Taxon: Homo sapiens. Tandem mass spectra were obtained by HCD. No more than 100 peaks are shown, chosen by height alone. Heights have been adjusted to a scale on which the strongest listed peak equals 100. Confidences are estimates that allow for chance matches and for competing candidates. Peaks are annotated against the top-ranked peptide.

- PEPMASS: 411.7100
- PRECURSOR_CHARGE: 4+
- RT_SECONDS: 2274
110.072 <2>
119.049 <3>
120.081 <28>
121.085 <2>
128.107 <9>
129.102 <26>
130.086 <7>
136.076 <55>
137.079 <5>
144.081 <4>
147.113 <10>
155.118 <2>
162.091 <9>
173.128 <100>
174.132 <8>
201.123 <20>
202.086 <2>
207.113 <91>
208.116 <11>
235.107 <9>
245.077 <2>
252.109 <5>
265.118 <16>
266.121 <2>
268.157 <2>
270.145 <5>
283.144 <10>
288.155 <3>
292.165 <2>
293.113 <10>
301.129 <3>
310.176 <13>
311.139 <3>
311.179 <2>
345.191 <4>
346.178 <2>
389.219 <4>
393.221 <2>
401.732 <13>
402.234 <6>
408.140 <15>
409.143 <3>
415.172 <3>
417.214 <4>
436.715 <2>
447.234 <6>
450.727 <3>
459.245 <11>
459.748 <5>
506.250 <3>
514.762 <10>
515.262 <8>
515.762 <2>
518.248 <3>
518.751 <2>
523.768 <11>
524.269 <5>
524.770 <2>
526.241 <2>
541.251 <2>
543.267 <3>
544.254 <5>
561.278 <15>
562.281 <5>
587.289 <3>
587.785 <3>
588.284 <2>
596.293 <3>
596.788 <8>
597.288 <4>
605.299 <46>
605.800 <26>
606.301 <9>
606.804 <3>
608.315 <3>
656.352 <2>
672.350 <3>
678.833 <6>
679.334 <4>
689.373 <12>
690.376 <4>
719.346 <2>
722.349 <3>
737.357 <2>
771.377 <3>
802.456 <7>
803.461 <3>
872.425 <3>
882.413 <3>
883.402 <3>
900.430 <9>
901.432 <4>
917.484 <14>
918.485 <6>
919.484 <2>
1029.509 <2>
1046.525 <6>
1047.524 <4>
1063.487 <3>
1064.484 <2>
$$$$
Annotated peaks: y1 147.113, y2 310.176, y3 447.234, y4 561.278, y5 689.373, y5²⁺ 345.191, y6 802.456, y6²⁺ 401.732, y6³⁺ 268.157, y7 917.484, y7²⁺ 459.245, y8 1046.525, y8²⁺ 523.768, y9²⁺ 605.299, y10²⁺ 678.833, y11²⁺ 722.349, b2 201.123, b3 288.155, y1-H2O 129.102, y1-NH3 130.086, y2-H2O 292.165, y4-H2O 543.267, y4-NH3 544.254, y5-NH3 672.350, y6-NH3²⁺ 393.221, y8-NH3 1029.509, y8-H2O²⁺ 514.762, y9-H2O²⁺ 596.293, y9-NH3²⁺ 596.788, b3-H2O 270.145, b4-H2O 417.214, a2 173.128, internal SF-CO 207.113, internal SF 235.107, internal ED 245.077, internal NH 252.109, internal YE-CO 265.118, internal FY-CO 283.144, internal YE 293.113, internal HY 301.129, internal FY 311.139, internal YED 408.140, internal NHY 415.172, immonium H 110.072, immonium F 120.081, immonium Y 136.076, immonium F 13C 121.085, immonium Y 13C 137.079, a2 13C 174.132, internal SF-CO 13C 208.116, internal YE-CO 13C 266.121, y2 13C 311.179, y6²⁺ 13C 402.234, internal YED 13C 409.143, y7²⁺ 13C 459.748, y8-H2O²⁺ 13C 515.262, y8-H2O²⁺ 13C2 515.762, y8²⁺ 13C 524.269, y8²⁺ 13C2 524.770, y4 13C 562.281, y9-NH3²⁺ 13C 597.288, y9²⁺ 13C 605.800, y9²⁺ 13C2 606.301, y9²⁺ 13C3 606.804, y10²⁺ 13C 679.334, y5 13C 690.376, y6 13C 803.461, y7 13C 918.485, y7 13C2 919.484, y8 13C 1047.524
Match: TVSFYEDLKNHYK (90%)
Chemical formula: C76H110N18O23; Source protein: Multiple inositol polyphosphate phosphatase 1 (MINPP1, Q9UNW1); Taxon: Homo sapiens